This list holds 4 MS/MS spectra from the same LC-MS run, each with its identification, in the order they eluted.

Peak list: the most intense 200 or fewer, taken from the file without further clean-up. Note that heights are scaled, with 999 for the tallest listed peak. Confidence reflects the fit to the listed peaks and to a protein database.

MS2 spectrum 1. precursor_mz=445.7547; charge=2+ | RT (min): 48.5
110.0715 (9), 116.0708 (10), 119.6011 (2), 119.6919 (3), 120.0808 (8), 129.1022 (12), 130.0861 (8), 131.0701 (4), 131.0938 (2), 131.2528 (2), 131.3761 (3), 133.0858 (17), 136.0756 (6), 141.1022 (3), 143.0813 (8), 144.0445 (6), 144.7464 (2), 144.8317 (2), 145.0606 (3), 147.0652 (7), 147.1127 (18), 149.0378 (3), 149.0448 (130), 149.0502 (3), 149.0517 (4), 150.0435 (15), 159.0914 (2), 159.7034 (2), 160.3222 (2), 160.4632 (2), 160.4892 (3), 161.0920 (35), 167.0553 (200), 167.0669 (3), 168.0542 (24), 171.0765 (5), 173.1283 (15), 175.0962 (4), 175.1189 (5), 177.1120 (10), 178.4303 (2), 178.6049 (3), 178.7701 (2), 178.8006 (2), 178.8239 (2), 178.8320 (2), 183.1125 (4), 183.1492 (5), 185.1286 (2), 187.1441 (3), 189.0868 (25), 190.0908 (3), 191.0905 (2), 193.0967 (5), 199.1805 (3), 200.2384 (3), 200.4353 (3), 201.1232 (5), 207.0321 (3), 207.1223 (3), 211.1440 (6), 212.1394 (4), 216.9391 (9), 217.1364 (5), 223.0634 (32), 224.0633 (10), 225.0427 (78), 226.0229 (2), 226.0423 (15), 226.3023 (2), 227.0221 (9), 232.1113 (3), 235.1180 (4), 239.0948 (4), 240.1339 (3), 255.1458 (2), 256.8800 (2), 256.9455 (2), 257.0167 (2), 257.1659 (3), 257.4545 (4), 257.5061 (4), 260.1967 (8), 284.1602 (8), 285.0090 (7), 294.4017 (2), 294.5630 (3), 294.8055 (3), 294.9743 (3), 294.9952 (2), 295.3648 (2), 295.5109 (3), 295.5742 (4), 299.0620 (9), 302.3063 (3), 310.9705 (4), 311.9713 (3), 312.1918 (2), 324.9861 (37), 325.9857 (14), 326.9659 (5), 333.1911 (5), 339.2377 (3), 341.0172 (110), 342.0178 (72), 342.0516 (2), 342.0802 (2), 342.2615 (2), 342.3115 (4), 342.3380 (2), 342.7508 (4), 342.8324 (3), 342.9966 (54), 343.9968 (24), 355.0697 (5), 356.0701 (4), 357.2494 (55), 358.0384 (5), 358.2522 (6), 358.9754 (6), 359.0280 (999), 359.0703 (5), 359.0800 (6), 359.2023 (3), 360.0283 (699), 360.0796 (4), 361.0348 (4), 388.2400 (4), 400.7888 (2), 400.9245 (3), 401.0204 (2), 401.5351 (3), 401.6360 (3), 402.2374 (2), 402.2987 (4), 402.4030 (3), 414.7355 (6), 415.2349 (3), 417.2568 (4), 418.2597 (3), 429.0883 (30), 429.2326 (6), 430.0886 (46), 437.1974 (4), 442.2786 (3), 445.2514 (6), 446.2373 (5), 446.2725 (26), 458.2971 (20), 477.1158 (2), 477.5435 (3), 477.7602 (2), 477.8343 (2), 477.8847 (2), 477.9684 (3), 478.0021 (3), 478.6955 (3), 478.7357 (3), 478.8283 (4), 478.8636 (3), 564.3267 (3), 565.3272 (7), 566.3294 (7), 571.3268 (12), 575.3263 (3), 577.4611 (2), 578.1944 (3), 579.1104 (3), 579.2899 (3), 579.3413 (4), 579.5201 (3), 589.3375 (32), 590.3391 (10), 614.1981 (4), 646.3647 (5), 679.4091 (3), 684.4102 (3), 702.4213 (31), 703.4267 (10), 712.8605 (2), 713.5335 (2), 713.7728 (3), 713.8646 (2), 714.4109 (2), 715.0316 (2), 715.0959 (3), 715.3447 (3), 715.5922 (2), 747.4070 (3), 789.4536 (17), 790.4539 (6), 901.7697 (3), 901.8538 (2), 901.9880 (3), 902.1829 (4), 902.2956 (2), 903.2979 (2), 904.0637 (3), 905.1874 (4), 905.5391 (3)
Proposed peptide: TSIMTPLK
Confidence: very likely
Formula: C39H71N9O12S | Theoretical neutral mass: 889.4943 Da | Explained intensity: 9% | From protein: FOG: WD40 repeat (A0A0F7STE2) | Residues the ladder does not order: none
Peak annotations:
y1-H2O 129.1022
y1-NH3 130.0861
y1 147.1127
a2 161.0920
b2-H2O 171.0765
b2 189.0868
b2 isotope 190.0908
y2 260.1967
b3-H2O 284.1602
y3-H2O 339.2377
y3 357.2494
y3 isotope 358.2522
y4 458.2971
y5-H2O 571.3268
y5 589.3375
y5 isotope 590.3391
y6-H2O 684.4102
y6 702.4213
y6 isotope 703.4267
y7 789.4536
y7 isotope 790.4539

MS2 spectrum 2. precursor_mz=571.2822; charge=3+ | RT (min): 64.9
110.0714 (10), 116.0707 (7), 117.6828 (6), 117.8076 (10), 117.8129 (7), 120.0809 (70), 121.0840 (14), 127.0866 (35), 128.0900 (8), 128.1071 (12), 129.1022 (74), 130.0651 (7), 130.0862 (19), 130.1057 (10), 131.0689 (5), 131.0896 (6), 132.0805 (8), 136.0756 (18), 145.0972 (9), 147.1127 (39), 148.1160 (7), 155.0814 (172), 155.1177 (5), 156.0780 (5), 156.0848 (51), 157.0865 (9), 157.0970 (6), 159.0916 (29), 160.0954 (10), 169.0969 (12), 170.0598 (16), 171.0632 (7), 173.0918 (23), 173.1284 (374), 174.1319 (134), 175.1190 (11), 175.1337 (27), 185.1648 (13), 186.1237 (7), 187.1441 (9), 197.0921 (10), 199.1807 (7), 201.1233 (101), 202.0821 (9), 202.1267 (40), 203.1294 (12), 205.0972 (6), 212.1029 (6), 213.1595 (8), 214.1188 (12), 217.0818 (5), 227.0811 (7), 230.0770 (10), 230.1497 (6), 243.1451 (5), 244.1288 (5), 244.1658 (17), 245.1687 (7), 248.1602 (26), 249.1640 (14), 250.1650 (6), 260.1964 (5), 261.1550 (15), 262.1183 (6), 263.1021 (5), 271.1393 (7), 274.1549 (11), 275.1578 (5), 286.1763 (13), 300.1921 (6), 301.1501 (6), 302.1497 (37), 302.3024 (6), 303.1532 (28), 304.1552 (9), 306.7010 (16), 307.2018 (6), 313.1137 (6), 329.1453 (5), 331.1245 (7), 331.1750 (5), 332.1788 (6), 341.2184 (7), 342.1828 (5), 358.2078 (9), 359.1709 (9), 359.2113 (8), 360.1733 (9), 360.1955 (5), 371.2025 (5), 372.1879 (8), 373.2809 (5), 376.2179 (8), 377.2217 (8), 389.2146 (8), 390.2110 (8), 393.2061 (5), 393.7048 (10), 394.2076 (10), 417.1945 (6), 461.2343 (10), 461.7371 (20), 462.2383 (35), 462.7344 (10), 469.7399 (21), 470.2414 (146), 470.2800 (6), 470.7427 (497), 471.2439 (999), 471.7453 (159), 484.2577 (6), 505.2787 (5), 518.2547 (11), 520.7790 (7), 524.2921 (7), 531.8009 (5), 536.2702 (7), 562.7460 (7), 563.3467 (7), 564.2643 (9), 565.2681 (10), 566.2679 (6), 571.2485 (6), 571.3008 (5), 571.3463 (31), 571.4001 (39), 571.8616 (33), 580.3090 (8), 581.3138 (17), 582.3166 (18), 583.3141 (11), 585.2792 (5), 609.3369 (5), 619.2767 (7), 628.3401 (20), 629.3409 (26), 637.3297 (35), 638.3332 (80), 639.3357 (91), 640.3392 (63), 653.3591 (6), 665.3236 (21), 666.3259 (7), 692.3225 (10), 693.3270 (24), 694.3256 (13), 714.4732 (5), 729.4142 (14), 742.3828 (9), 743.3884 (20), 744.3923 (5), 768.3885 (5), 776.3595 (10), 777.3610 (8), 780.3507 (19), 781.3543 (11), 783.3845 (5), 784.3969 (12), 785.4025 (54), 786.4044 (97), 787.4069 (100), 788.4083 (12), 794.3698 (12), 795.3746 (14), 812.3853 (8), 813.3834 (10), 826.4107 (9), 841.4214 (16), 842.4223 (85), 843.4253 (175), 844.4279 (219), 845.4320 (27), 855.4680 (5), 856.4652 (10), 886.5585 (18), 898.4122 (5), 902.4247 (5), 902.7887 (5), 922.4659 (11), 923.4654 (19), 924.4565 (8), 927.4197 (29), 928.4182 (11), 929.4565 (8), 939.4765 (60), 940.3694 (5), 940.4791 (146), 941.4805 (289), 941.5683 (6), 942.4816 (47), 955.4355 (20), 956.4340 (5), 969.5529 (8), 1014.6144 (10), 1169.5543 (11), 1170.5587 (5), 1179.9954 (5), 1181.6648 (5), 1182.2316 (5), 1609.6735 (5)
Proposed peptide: VNDTIK[GG]FDFEQNK
Confidence: very likely
Formula: C75H114N20O26 | Theoretical neutral mass: 1710.8213 Da | Explained intensity: 7% | From protein: 40S ribosomal protein S4 (A0A0F7SUM4) | Residues the ladder does not order: V1-N2, T4-I5
Peak annotations:
immonium F 120.0809
immonium F isotope 121.0840
y1-H2O 129.1022
y1-NH3 130.0862
y1-H2O isotope 130.1057
y1-NH3 isotope 131.0896
y1 147.1127
y1 isotope 148.1160
a2 186.1237
b2-NH3 197.0921
b2 214.1188
y2-H2O 243.1451
y2-NH3 244.1288
y2 261.1550
a3 301.1501
b3 329.1453
y3-H2O 371.2025
y3-NH3 372.1879
y3 389.2146
b6++ 393.2061
y4 518.2547
y8++ 585.2792
y5 665.3236
y5 isotope 666.3259
b6-NH3 768.3885
y6 780.3507
y6 isotope 781.3543
y7 927.4197
y7 isotope 928.4182
y8 1169.5543
y8 isotope 1170.5587
Probable second peptide in the scan: TVPGFGGFQTK [z=2] - b2 201.1233, y2 248.1602, y3 376.2179, y5 580.3090, y6 637.3297, y7 784.3969, y8 841.4214

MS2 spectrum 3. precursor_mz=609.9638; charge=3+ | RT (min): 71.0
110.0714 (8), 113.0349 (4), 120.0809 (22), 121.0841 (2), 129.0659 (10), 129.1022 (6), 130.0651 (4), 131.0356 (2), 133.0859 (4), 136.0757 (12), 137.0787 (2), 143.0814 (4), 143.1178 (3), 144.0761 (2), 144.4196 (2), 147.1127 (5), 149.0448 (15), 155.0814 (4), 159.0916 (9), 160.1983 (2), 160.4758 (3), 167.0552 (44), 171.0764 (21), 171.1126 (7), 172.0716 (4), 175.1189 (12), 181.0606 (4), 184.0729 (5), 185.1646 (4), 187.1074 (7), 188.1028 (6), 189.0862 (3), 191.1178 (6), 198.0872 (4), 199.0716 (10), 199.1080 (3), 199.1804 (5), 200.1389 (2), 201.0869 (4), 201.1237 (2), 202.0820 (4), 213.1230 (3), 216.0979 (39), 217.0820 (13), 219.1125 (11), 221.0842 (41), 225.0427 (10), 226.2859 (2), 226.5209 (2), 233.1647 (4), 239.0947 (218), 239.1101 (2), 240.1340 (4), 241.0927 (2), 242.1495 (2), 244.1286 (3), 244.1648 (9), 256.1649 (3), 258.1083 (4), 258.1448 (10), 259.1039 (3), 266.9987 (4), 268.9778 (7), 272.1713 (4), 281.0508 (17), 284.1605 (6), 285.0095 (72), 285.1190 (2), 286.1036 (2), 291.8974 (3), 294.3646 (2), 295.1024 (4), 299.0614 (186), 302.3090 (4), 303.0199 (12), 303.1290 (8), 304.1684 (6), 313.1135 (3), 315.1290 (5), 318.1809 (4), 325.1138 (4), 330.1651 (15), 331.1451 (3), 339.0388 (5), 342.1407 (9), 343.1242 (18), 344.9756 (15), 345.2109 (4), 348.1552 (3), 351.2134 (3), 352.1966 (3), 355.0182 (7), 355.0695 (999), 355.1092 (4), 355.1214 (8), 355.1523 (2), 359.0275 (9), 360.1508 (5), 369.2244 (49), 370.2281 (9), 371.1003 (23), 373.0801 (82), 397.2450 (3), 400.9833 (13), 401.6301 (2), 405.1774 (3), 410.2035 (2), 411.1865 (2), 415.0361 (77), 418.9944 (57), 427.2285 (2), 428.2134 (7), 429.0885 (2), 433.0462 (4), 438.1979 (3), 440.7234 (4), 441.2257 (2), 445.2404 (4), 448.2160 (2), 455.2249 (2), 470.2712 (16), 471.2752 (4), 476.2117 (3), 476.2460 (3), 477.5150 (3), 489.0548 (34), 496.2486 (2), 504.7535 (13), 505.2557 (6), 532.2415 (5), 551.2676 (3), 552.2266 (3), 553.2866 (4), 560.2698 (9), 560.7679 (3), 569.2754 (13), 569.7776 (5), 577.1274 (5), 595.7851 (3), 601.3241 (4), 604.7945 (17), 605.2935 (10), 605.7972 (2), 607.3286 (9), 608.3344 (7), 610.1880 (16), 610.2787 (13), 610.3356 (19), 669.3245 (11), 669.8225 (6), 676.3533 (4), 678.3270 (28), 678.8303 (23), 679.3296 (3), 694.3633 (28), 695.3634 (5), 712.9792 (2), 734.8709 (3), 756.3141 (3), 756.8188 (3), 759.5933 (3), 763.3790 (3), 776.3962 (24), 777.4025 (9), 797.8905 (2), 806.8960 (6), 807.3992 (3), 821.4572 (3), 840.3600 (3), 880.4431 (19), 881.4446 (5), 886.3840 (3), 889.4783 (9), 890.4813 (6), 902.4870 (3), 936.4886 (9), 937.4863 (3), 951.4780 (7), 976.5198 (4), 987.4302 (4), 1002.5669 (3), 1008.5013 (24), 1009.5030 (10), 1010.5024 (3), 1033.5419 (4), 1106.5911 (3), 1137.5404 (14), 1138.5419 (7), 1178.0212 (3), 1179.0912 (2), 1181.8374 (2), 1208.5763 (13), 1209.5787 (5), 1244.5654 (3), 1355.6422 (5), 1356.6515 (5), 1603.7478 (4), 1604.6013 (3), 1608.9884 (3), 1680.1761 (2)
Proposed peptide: TNSGIFAEGAWSHTPPR
Confidence: very likely
Formula: C81H118N24O25 | Theoretical neutral mass: 1826.8700 Da | Explained intensity: 20% | From protein: Uncharacterized protein (A0A0F7SJJ2) | Residues the ladder does not order: T1-N2
Peak annotations:
immonium H 110.0714
immonium F 120.0809
immonium F isotope 121.0841
immonium W 159.0916
y1 175.1189
a2 188.1028
b2-H2O 198.0872
b2-NH3 199.0716
b2 216.0979
y2 272.1713
b3-H2O 285.1190
b3-NH3 286.1036
b3 303.1290
y5++ 304.1684
b4-H2O 342.1407
b4-NH3 343.1242
y3-H2O 351.2134
y3-NH3 352.1966
b4 360.1508
y3 369.2244
y3 isotope 370.2281
y7++ 440.7234
y7++ isotope 441.2257
b5-H2O 455.2249
y4 470.2712
y4 isotope 471.2752
y8++ 476.2460
y9++ 504.7535
y9++ isotope 505.2557
y10-H2O++ 560.2698
y10-H2O++ isotope 560.7679
y10++ 569.2754
y10++ isotope 569.7776
y11-H2O++ 595.7851
y11++ 604.7945
y11++ isotope 605.2935
y11++ 2nd isotope 605.7972
y5 607.3286
y5 isotope 608.3344
y12-H2O++ 669.3245
y12-H2O++ isotope 669.8225
y6-H2O 676.3533
y12++ 678.3270
y12++ isotope 678.8303
y12++ 2nd isotope 679.3296
y6 694.3633
y6 isotope 695.3634
y13++ 734.8709
y14++ 763.3790
y15-H2O++ 797.8905
y15++ 806.8960
y15++ isotope 807.3992
y7 880.4431
y7 isotope 881.4446
y8 951.4780
y9 1008.5013
y9 isotope 1009.5030
y9 2nd isotope 1010.5024
y10 1137.5404
y10 isotope 1138.5419
y11 1208.5763
y11 isotope 1209.5787
y12 1355.6422
y12 isotope 1356.6515

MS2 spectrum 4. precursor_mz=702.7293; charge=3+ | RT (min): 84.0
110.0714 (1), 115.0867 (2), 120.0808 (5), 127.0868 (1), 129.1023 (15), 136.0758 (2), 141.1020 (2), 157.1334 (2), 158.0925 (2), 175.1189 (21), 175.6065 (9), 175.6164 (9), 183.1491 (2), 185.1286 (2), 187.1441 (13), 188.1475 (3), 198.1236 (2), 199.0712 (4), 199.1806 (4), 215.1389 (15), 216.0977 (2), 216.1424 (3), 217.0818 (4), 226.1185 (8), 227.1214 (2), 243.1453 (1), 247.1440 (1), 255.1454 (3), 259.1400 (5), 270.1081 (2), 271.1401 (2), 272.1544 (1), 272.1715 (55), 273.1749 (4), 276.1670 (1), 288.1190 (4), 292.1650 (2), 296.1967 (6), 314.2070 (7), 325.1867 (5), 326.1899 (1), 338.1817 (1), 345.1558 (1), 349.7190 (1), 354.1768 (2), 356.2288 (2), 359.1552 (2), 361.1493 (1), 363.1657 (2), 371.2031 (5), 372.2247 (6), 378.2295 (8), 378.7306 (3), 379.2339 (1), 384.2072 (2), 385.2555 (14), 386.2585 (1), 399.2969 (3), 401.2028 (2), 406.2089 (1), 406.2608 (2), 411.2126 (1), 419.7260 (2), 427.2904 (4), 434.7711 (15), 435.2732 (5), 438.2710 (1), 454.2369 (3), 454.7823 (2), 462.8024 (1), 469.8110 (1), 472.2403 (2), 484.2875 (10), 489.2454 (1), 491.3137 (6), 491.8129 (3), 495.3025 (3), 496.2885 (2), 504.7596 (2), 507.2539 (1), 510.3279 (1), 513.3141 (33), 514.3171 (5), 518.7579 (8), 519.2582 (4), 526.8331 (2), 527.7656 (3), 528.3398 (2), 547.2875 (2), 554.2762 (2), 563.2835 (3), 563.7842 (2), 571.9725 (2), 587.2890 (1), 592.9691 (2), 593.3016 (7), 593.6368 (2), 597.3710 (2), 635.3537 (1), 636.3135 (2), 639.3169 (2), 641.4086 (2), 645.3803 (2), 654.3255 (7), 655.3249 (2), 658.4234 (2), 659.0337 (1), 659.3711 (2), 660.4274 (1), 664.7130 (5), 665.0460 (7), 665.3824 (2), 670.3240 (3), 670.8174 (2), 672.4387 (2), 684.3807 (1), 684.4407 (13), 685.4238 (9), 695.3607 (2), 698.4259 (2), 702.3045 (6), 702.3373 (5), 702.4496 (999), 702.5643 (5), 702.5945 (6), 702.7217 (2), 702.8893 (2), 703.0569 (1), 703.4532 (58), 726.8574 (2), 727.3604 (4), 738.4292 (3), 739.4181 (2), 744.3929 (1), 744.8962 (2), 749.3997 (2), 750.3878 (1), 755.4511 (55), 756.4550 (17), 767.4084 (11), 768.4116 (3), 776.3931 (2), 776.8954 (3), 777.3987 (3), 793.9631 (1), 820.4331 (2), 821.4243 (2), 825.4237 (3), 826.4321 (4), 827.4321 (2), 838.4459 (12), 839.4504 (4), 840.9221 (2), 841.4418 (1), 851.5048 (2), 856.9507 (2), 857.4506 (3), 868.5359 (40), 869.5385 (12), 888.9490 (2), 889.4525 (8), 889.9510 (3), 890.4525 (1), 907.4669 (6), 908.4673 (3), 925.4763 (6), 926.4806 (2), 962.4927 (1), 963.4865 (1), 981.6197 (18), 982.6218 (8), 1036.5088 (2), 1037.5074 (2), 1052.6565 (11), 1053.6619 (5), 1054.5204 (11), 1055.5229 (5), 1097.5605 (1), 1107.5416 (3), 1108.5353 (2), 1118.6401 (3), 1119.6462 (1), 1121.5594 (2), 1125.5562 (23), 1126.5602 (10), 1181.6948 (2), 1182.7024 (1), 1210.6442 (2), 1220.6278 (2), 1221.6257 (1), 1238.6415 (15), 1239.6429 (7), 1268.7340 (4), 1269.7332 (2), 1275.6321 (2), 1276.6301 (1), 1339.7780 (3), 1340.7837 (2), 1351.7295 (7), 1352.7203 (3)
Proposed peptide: KYNTFLASEALIK[GG]QIPR
Confidence: near certain
Formula: C96H156N26O27 | Theoretical neutral mass: 2105.1633 Da | Explained intensity: 31% | From protein: Ribosomal protein (A0A0F7SE76) | Residues the ladder does not order: K1-Y2
Peak annotations:
immonium F 120.0808
immonium Y 136.0758
int. LA-CO 157.1334
y1-NH3 158.0925
y1 175.1189
int. LA 185.1286
int. SE-H2O 199.0712
int. NT 216.0977
int. SE 217.0818
y2-NH3 255.1454
int. ASE-H2O 270.1081
y2 272.1715
y2 isotope 273.1749
int. ASE 288.1190
b2 292.1650
int. NTF-H2O 345.1558
int. IK[GG] 356.2288
int. ASEA 359.1552
int. NTF 363.1657
int. K[GG]Q 371.2031
y5++ 378.2295
y5++ isotope 378.7306
y5++ 2nd isotope 379.2339
b6++ 384.2072
y3 385.2555
y3 isotope 386.2585
int. LASE 401.2028
b3 406.2089
b7-NH3++ 411.2126
b7++ 419.7260
y6++ 434.7711
y6++ isotope 435.2732
b8-H2O++ 454.2369
int. IK[GG]Q 484.2875
b4-H2O 489.2454
y7++ 491.3137
y7++ isotope 491.8129
y4-H2O 495.3025
y4-NH3 496.2885
b4 507.2539
y4 513.3141
y4 isotope 514.3171
b9-H2O++ 518.7579
b9-H2O++ isotope 519.2582
y8++ 526.8331
b9++ 527.7656
b10-H2O++ 554.2762
b10++ 563.2835
b10++ isotope 563.7842
int. LIK[GG]Q 597.3710
b5-H2O 636.3135
b5 654.3255
b5 isotope 655.3249
y5-NH3 738.4292
a6 739.4181
b6-H2O 749.3997
b6-NH3 750.3878
y5 755.4511
y5 isotope 756.4550
b6 767.4084
b6 isotope 768.4116
b7-H2O 820.4331
b7-NH3 821.4243
b7 838.4459
b7 isotope 839.4504
y6-NH3 851.5048
y6 868.5359
y6 isotope 869.5385
b8-H2O 907.4669
b8-H2O isotope 908.4673
b8 925.4763
b8 isotope 926.4806
y7 981.6197
y7 isotope 982.6218
b9-H2O 1036.5088
b9-H2O isotope 1037.5074
y8 1052.6565
y8 isotope 1053.6619
b9 1054.5204
b9 isotope 1055.5229
a10 1097.5605
b10-H2O 1107.5416
b10-H2O isotope 1108.5353
b10 1125.5562
b10 isotope 1126.5602
y9 1181.6948
y9 isotope 1182.7024
a11 1210.6442
b11-H2O 1220.6278
b11-H2O isotope 1221.6257
b11 1238.6415
b11 isotope 1239.6429
y10 1268.7340
y10 isotope 1269.7332
y11 1339.7780
y11 isotope 1340.7837
b12 1351.7295

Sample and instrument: Taxon: Phaffia rhodozyma. The study asks how the E3 ubiquitin ligase PTR1 regulates carotenoid, sterol and lipid metabolism in the astaxanthin-producing yeast Xanthophyllomyces dendrorhous. Ubiquitinated peptides from wild-type strain CBS 6938 cells were compared with those from a PTR1-disrupted mutant. Sample details: strain: CBS 6938; genotype: wild type; material: cells; time: 12 h culture; extract: K-ε-GG ubiquitin remnant peptide enrichment. Digestion of the proteins employed trypsin. Peptides were fragmented with HCD and the spectra were recorded on Q Exactive HF-X.